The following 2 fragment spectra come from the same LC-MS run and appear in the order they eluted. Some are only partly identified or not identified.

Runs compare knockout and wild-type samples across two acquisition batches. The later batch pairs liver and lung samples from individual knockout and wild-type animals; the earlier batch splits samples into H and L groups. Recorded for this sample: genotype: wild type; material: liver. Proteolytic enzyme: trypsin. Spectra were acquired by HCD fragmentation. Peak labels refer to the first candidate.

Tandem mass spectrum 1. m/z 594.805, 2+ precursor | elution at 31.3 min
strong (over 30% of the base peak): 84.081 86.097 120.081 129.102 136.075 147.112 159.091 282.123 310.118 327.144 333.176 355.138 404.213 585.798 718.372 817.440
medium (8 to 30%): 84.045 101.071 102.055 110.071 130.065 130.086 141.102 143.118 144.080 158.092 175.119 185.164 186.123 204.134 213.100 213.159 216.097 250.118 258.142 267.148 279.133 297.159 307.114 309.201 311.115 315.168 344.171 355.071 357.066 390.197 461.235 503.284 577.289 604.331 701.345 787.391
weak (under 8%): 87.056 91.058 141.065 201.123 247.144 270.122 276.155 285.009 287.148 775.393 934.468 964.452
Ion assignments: no assignments
ID: none found
Observed mass: 1187.595 Da

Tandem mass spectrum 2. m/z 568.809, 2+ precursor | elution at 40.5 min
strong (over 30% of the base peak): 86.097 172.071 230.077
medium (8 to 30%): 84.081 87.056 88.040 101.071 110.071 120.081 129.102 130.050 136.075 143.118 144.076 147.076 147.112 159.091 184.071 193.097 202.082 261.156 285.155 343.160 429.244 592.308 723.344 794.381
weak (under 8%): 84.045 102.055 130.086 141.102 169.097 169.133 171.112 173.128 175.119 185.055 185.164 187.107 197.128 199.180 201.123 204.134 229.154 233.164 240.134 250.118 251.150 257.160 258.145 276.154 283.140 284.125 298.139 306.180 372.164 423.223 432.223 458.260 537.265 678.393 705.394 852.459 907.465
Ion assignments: 147.112: y(1) +K | 429.244: y(4) +PGQ | 592.308: y(5) +Y | 705.394: y(6) +L | 171.112: b(1) +(+57.02)-I | 432.223: b(3) +FN | 129.102: y(1)-H2O | 130.086: y(1)-NH3 | 257.160: y(2)-H2O | 258.145: y(2)-NH3 | 143.118: a(1) | 283.140: PGQ internal | 84.045: Q-NH3 immonium | 84.081: K-NH3 immonium | 86.097: L/I immonium | 87.056: N immonium | 101.071: Q immonium | 120.081: F immonium | 136.075: Y immonium
ID: (+57.02)-IFNLYPGQK
Posterior probability: 60%
Lower-ranked matches: (+57.02)-INFLYPGQK (confidence 10%)
Observed mass: 1135.603 Da